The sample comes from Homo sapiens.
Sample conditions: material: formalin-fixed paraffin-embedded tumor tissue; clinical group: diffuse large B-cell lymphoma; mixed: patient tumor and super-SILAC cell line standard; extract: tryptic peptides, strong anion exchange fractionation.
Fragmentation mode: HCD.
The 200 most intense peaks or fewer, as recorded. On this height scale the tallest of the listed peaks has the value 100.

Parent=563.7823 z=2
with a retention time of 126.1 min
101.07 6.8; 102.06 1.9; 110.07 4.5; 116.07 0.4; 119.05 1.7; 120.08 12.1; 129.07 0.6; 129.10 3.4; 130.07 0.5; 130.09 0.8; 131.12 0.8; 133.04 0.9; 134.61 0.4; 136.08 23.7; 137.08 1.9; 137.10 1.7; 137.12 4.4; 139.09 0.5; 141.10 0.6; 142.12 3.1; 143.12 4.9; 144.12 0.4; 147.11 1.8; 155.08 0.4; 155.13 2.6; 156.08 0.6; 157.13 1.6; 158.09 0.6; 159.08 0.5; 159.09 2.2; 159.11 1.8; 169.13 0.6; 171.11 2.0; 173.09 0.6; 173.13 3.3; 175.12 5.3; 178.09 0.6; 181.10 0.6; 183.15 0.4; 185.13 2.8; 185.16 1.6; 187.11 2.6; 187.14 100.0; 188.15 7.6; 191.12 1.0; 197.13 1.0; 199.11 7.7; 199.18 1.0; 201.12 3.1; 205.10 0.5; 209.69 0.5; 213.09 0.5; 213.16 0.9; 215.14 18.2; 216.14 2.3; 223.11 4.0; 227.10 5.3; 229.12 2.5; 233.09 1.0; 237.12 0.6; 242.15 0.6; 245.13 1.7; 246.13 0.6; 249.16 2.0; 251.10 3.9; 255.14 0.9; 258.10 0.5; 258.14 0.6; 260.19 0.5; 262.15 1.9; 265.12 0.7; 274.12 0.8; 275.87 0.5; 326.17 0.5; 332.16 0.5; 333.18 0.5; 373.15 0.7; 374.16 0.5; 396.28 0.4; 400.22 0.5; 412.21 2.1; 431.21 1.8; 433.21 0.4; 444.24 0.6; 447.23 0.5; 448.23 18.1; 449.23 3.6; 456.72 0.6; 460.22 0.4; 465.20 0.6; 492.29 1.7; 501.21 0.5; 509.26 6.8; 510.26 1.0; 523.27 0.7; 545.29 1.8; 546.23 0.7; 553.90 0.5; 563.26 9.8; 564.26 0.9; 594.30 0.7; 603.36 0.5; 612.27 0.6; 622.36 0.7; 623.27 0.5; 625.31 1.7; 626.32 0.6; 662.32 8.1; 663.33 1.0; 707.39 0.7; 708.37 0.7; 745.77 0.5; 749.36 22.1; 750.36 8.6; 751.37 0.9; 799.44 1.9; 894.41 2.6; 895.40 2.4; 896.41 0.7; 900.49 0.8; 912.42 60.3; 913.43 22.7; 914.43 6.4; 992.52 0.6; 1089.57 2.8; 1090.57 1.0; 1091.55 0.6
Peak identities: 175.12: y1 +R | 262.15: y2 +S | 448.23: y3 +W | 662.32: y5 +VD | 749.36: y6 +S | 912.42: y7 +Y | 456.72: y7++ | 215.14: b2 +TI | 158.09: y1-NH3 | 245.13: y2-NH3 | 431.21: y3-NH3 | 546.23: y4-NH3 | 894.41: y7-H2O | 197.13: b2-H2O | 447.23: b4-H2O | 187.14: a2 | 159.11: internal SV-CO | 187.11: internal SV | 223.11: internal YS-CO | 233.09: internal YS-H2O | 251.10: internal YS | 274.12: internal WS | 465.20: internal YSVD | 136.08: immonium Y | 159.09: immonium W | 137.08: immonium Y iso1 | 188.15: a2 iso1 | 216.14: b2 iso1 | 246.13: y2-NH3 iso1 | 449.23: y3 iso1 | 663.33: y5 iso1 | 750.36: y6 iso1 | 751.37: y6 iso2 | 895.40: y7-H2O iso1 | 896.41: y7-H2O iso2 | 913.43: y7 iso1 | 914.43: y7 iso2
First choice: TIYSVDWSR (0.99)
PTMs: none | Precursor error: +4.1 ppm | Source protein: Coronin-1A (CORO1A, P31146) | Location: 178-186 | Residues the ladder does not order: T1-I2, V5-D6